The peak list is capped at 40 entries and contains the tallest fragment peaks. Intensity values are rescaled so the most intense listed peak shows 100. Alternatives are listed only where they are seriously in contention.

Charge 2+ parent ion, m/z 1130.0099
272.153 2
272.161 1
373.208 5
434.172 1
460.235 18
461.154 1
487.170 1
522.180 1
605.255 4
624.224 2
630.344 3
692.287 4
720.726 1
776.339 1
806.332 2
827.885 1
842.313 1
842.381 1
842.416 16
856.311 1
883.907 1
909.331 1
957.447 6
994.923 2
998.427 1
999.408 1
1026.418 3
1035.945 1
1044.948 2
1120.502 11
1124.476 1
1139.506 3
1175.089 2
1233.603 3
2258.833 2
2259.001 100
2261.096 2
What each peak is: 373.21: y3 +PEK, 460.24: y4 +S, 630.34: y6 +GI, 842.42: y8 +PD, 957.45: y9 +D, 1120.50: y10 +Y, 1233.60: y11 +I, 827.89: y15^2, 1044.95: y19^2, 272.16: b3 +AVT, 605.26: b6 +MSD, 692.29: b7 +S, 806.33: b8 +N, 1026.42: b10 +GY, 1139.51: b11 +I, 1035.95: y19-H2O^2, 998.43: a10, 2259.00: precursor
Top candidate: AVTMSDSNGYIYDPDGISPEK, 0.99
Chemical formula: C97H147N23O37S; Monoisotopic mass: 2258.0049 Da; Mass error: +0.2 ppm; Explained intensity: 88%; Protein's organism: Akkermansia muciniphila

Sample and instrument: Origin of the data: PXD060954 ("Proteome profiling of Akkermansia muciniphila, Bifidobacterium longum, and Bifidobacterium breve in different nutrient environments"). The specimen is from Akkermansia muciniphila ATCC BAA-835. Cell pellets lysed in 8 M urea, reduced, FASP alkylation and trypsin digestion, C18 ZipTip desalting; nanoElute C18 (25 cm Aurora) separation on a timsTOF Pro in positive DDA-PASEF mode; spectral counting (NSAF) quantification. Conditions of this sample: strain: ATCC BAA-835; treatment: monoculture; medium: BHI base medium; material: cell pellet; time: 24 h. The digestion used trypsin. MS/MS acquired on timsTOF Pro.